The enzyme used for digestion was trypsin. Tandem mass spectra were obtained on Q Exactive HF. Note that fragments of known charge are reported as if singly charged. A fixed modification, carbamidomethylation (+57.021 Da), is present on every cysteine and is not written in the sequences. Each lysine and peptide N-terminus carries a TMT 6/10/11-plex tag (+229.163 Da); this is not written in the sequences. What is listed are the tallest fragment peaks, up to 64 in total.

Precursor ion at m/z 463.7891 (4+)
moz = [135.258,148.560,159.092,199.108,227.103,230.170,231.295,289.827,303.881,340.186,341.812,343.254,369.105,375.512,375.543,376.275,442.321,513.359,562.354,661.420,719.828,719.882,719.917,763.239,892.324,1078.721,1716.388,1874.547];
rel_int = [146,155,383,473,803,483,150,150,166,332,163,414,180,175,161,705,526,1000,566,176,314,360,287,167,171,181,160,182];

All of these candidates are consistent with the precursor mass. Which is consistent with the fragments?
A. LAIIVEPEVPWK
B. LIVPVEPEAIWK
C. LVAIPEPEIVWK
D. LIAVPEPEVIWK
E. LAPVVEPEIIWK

C = LVAIPEPEIVWK. How many b and y ions match? 4 for A, 3 for B, 6 for C, 3 for D and 4 for E.

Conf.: 99%
Identified fragments: y1 (376.275), y2 (562.354), y3 (661.420), b1 (343.254), b2 (442.321), b3 (513.359), internal PE-CO (199.108), internal PE (227.103), internal IPE (340.186), W immonium (159.092), whole tag (230.170)